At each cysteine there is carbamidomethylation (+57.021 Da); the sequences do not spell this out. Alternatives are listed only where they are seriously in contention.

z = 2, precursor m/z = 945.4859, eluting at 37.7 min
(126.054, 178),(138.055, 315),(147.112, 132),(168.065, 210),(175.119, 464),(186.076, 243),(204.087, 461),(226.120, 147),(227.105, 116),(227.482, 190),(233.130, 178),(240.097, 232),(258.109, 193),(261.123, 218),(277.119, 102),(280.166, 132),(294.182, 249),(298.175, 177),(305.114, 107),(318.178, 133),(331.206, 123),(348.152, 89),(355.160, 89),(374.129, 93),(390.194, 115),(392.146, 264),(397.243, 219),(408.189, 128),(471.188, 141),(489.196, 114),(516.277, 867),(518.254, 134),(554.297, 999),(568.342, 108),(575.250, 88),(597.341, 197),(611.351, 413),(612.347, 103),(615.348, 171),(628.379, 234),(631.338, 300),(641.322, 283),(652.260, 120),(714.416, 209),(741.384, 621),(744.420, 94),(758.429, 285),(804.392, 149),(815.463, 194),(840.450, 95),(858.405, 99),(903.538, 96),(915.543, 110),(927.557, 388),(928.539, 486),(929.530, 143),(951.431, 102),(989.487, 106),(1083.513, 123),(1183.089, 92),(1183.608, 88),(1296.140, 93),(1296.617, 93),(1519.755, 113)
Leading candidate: EQLDSSNSTIAILQNEK (confidence 90%)
PTMs: none; Calculated monoisotopic mass: 1888.9378 Da; Precursor mass error: +10.3 ppm; Bonds covered: 9 of 16; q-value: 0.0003; From protein: General vesicular transport factor p115 (USO1, P41541); Protein positions: 875-891; Measured neutral mass: 1888.957 Da; Order not shown by the fragments: E1-Q2, D4-T9, N15-E16
Identified fragments:
ion	m/z
y8	928.54
y5	631.34
b2-H2O	240.10
y7	815.46
b2	258.11
y4	518.25
y1	147.11
y3	390.19
y14	1519.76
y6	744.42

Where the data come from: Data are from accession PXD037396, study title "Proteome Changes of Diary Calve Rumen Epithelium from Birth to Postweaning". The sample was taken from Bos taurus. Cleaved with trypsin. Instrument used: Q Exactive HF. Fragmentation used: HCD.